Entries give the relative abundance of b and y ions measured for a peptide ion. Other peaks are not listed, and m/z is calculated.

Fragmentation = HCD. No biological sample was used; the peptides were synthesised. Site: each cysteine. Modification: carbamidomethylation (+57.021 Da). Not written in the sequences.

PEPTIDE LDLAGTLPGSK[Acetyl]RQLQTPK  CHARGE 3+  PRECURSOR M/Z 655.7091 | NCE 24
229.118 / 12% [b2+]
244.166 / 2% [y2+]
342.202 / 15% [b3+]
413.239 / 6% [b4+]
571.309 / 2% [b6+]
641.367 / 33% [y11++]
697.909 / 14% [y12++]
748.433 / 17% [y13++]
776.944 / 100% [y14++]
812.462 / 65% [y15++]
869.005 / 25% [y16++]
926.518 / 16% [y17++]

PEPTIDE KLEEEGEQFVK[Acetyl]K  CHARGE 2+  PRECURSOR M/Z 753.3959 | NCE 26
147.113 / 30% [y1+]
242.186 / 21% [b2+]
317.218 / 100% [y2+]
371.229 / 20% [b3+]
416.287 / 23% [y3+]
472.222 / 2% [b8++]
500.271 / 14% [b4+]
545.756 / 5% [b9++]
563.355 / 22% [y4+]
595.290 / 1% [b10++]
629.314 / 19% [b5+]
632.806 / 3% [y10++]
680.343 / 11% [b11++]
686.336 / 4% [b6+]
689.348 / 10% [y11++]
691.414 / 19% [y5+]
815.378 / 16% [b7+]
820.456 / 8% [y6+]
877.478 / 50% [y7+]
943.437 / 20% [b8+]
1006.520 / 35% [y8+]
1090.505 / 29% [b9+]
1135.563 / 35% [y9+]
1189.573 / 72% [b10+]
1264.606 / 79% [y10+]
1359.679 / 40% [b11+]
1377.690 / 56% [y11+]

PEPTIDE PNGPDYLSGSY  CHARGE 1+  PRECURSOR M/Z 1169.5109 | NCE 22
481.204 / 51% [b5+]
644.267 / 46% [b6+]
689.314 / 15% [y6+]
757.352 / 100% [b7+]
844.384 / 53% [b8+]
901.394 / 44% [y8+]
958.415 / 81% [y9+]
988.437 / 58% [b10+]
1072.458 / 19% [y10+]

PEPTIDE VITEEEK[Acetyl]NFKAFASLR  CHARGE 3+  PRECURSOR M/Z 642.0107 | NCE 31
175.119 / 3% [y1+]
213.160 / 14% [b2+]
288.203 / 1% [y2+]
314.207 / 2% [b3+]
375.235 / 3% [y3+]
446.272 / 5% [y4+]
527.296 / 1% [y9++]
593.341 / 6% [y5+]
612.348 / 9% [y10++]
664.378 / 15% [y6+]
676.870 / 12% [y11++]
741.391 / 25% [y12++]
792.473 / 9% [y7+]
805.912 / 19% [y13++]
856.436 / 100% [y14++]
912.978 / 8% [y15++]
939.541 / 7% [y8+]
1053.584 / 9% [y9+]
1223.690 / 4% [y10+]
1352.732 / 2% [y11+]
1481.775 / 1% [y12+]

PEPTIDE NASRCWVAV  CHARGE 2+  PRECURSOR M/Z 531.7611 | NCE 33
118.086 / 38% [y1+]
186.087 / 18% [b2+]
189.123 / 68% [y2+]
273.119 / 1% [b3+]
295.129 / 2% [b5++]
388.169 / 11% [b6++]
429.220 / 7% [b4+]
437.703 / 7% [b7++]
589.251 / 24% [b5+]
775.330 / 100% [b6+]
790.403 / 5% [y6+]
874.399 / 76% [b7+]
877.435 / 31% [y7+]
945.436 / 29% [b8+]
948.472 / 6% [y8+]

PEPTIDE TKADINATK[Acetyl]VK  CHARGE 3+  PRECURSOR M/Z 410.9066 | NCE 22
147.113 / 12% [y1+]
208.611 / 7% [b4++]
208.647 / 3% [y3++]
230.150 / 16% [b2+]
246.181 / 19% [y2+]
259.171 / 9% [y4++]
265.153 / 2% [b5++]
294.689 / 10% [y5++]
301.187 / 3% [b3+]
322.174 / 26% [b6++]
351.711 / 7% [y6++]
357.693 / 9% [b7++]
408.217 / 1% [b8++]
416.214 / 42% [b4+]
416.287 / 99% [y3+]
493.269 / 2% [b9++]
517.334 / 100% [y4+]
529.298 / 42% [b5+]
565.332 / 5% [y10++]
588.372 / 78% [y5+]
643.341 / 26% [b6+]
702.414 / 19% [y6+]
714.378 / 10% [b7+]
815.426 / 5% [b8+]

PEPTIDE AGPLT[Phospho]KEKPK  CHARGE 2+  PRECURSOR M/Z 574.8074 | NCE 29
129.066 / 4% [b2+]
147.113 / 14% [y1+]
226.119 / 15% [b3+]
244.166 / 100% [y2+]
339.203 / 9% [b4+]
372.261 / 18% [y3+]
501.303 / 14% [y4+]
510.778 / 54% [y8++]
539.289 / 27% [y9++]
629.398 / 18% [y5+]
648.312 / 7% [b6+]
777.354 / 20% [b7+]
810.412 / 15% [y6+]
905.449 / 39% [b8+]

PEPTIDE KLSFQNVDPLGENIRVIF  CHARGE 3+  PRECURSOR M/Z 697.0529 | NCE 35
166.086 / 100% [y1+]
242.186 / 18% [b2+]
279.170 / 15% [y2+]
302.676 / 3% [b5++]
329.218 / 6% [b3+]
359.698 / 8% [b6++]
409.232 / 4% [b7++]
466.745 / 8% [b8++]
476.287 / 7% [b4+]
515.272 / 6% [b9++]
534.340 / 14% [y4+]
579.338 / 17% [y10++]
600.325 / 3% [b11++]
604.345 / 10% [b5+]
647.424 / 9% [y5+]
718.388 / 22% [b6+]
761.467 / 19% [y6+]
817.457 / 11% [b7+]
856.460 / 12% [b15++]
890.509 / 10% [y7+]
905.994 / 8% [b16++]
932.484 / 54% [b8+]
947.531 / 68% [y8+]
962.536 / 2% [b17++]
1029.536 / 3% [b9+]
1060.615 / 11% [y9+]
1142.620 / 2% [b10+]
1157.668 / 18% [y10+]
1272.695 / 3% [y11+]